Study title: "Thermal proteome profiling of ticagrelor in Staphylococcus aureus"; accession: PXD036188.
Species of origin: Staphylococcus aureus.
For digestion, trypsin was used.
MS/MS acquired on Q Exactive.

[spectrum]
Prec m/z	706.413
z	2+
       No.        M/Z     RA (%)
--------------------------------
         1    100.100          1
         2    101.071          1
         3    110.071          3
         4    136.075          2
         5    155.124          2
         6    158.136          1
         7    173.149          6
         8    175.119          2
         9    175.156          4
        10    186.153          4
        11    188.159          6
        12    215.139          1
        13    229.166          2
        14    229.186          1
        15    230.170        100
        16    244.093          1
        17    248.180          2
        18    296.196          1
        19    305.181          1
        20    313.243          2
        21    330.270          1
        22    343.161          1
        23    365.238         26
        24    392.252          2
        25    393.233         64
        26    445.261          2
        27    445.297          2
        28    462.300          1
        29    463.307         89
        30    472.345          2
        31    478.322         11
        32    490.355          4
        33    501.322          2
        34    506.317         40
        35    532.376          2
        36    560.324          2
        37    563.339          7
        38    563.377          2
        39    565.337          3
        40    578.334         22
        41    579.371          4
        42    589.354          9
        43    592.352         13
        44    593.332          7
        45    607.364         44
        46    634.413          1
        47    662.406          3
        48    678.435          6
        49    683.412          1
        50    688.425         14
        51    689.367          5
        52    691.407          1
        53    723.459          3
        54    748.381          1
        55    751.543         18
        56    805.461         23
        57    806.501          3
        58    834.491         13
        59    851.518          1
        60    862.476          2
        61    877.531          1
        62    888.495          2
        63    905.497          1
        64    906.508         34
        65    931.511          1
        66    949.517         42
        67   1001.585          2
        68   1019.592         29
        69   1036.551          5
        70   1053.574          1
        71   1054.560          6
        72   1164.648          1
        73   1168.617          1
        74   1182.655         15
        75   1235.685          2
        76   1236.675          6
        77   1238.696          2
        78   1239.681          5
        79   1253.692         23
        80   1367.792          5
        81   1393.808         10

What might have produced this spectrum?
{"(tmt)-YLTVQDSK(tmt)": "99%"}

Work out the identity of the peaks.
y2 +SK(tmt) 463.31; y3 +D 578.33; y5 +VQ 805.46; y6 +T 906.51; y7 +L 1019.59; b1 +(tmt)-Y 393.23; b2 +L 506.32; b3 +T 607.36; b5 +VQ 834.49; b6 +D 949.52; b7 +S 1036.55; y2-H2O 445.30; y3-H2O 560.32; y4-NH3 689.37; y6-H2O 888.50; y7-H2O 1001.59; b3-H2O 589.35; b4-H2O 688.43; b6-H2O 931.51; a1 365.24; a2 478.32; a3 579.37; a5 806.50; LT internal 215.14; QD internal 244.09; VQD internal 343.16; imm(Q) 101.07; imm(Y) 136.08; whole tag 230.17

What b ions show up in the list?
b1, b2, b3, b5, b6 and b7.

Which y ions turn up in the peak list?
y2, y3, y5, y6 and y7.